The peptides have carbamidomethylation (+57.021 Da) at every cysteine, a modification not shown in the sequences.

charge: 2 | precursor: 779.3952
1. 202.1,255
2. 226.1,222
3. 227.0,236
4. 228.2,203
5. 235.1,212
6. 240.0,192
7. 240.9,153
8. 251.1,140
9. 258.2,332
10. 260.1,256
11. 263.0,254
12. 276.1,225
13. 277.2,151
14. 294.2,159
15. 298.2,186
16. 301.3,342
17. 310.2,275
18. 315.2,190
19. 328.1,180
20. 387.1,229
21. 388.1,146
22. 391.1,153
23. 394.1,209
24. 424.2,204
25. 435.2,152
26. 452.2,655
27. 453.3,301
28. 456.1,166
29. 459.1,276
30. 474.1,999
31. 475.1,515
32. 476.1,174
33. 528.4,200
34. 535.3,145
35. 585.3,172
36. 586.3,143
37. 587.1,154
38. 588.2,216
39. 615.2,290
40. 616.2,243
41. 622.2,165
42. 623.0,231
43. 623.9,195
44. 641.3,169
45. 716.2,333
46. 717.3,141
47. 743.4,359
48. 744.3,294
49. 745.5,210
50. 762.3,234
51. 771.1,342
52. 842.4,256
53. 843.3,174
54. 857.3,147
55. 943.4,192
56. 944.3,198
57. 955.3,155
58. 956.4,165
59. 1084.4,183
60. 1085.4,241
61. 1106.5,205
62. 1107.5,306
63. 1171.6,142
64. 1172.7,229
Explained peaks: y4 474.1 | b4 452.2 | y6 716.2 | b5 615.2 | b7 842.4 | b2 202.1 | y2 276.1 | y9 1106.5 | a4 424.2 | y8 943.4 | b3 315.2 | b3-NH3 298.2 | b9 1084.4 | b7 isotope 843.3 | y5-H2O 585.3 | y4-H2O 456.1 | y10++ 622.2 | b8 955.3 | a5 587.1 | b4-NH3 435.2 | y6 isotope 717.3
Candidate: NSLHYLNIEPTEK, probability 90%
Mods: none; Theoretical neutral mass: 1556.7835 Da; Precursor error: -4.9 ppm; Cleavages seen: 8 of 12

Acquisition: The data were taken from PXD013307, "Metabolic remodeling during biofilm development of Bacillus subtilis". This one is from Bacillus subtilis subsp. subtilis NCIB 3610 = ATCC 6051 = DSM 10. Sample conditions: strain: NCIB 3610; material: pellicle biofilm cells; time: 28 h. Cleavage enzyme: trypsin. MS2 fragmentation method: HCD. Fragments were measured at unit resolution, so match them within 0.5 m/z.